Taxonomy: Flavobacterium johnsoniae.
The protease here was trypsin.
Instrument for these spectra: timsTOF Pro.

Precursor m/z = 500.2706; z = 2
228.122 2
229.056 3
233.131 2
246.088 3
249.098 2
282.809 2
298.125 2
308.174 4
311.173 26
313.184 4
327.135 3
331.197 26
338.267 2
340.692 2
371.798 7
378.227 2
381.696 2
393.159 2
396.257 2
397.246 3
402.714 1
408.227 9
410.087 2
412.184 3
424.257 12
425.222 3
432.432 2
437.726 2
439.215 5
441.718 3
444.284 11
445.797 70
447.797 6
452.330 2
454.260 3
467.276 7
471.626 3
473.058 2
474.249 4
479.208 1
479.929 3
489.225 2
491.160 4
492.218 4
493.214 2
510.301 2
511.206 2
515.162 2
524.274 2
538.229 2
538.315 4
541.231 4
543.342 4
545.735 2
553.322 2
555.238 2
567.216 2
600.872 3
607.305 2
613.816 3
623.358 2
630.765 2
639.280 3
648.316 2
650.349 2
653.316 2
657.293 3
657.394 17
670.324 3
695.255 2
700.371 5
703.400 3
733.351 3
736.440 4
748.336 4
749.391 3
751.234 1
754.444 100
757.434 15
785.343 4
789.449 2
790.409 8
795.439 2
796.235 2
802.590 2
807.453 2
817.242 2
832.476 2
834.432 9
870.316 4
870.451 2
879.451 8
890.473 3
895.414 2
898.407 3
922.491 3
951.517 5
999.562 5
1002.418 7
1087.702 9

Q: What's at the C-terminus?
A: It is lysine (K).

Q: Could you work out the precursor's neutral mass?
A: The value is 998.527 Da, the product of (m/z − 1.00728) and 2.

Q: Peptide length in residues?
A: The peptide has 9 residues.

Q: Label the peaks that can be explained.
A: 331.197 -> y3, 444.284 -> y4, 543.342 -> y5, 657.394 -> y6, 754.444 -> y7, 246.088 -> b2, 313.184 -> y3-18, 736.440 -> y7-18, 311.173 -> int(PNV), 397.246 -> int(VLPS), 424.257 -> int(PNVL)

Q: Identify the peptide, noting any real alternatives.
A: MNPNVLPSK
Est. probability: 0.99
Runners-up: none

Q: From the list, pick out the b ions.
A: b2.

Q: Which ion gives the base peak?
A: m/z 754.444 is assigned as y7, that is, the last 7 residues (PNVLPSK), charge 1+.

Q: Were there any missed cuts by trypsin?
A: No missed cleavages.